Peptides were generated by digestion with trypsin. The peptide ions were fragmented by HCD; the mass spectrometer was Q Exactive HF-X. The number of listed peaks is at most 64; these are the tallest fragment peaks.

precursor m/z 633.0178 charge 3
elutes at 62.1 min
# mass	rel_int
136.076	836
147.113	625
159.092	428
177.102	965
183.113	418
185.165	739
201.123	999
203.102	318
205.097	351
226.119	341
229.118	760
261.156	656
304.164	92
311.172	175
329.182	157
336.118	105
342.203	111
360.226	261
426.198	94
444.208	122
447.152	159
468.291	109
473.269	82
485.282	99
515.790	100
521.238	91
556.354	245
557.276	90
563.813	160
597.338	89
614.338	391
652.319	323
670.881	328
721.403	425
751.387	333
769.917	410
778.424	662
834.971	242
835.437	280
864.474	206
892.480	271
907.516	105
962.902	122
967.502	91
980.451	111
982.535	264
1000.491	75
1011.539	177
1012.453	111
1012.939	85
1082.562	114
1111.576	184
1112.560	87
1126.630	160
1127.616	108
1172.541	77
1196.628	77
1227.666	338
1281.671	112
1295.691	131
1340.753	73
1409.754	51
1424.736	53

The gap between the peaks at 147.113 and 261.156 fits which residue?
It works out to 114.043, which fits asparagine (N) (residue mass 114.043).

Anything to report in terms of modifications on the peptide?
Negative.

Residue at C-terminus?
Lysine, i.e. K.

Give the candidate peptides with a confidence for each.
LDINTLTGEERVPVVNK (confidence 0.99)

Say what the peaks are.
147.11 y_1; 261.16 y_2; 360.23 y_3; 1126.63 y_10; 563.81 y_10^2; 1227.67 y_11; 614.34 y_11^2; 1340.75 y_12; 670.88 y_12^2; 721.40 y_13^2; 778.42 y_14^2; 834.97 y_15^2; 892.48 y_16^2; 229.12 b_2; 342.20 b_3; 769.92 y_14-NH3^2; 201.12 a_2; 311.17 internal INT-H2O; 329.18 internal INT; 444.21 internal DINT

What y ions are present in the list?
y1, y2, y3, y10, y11, y12, y13, y14, y15 and y16.

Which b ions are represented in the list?
b2 and b3.

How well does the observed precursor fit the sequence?
theoretical_mz=633.0178; error=0.0 ppm.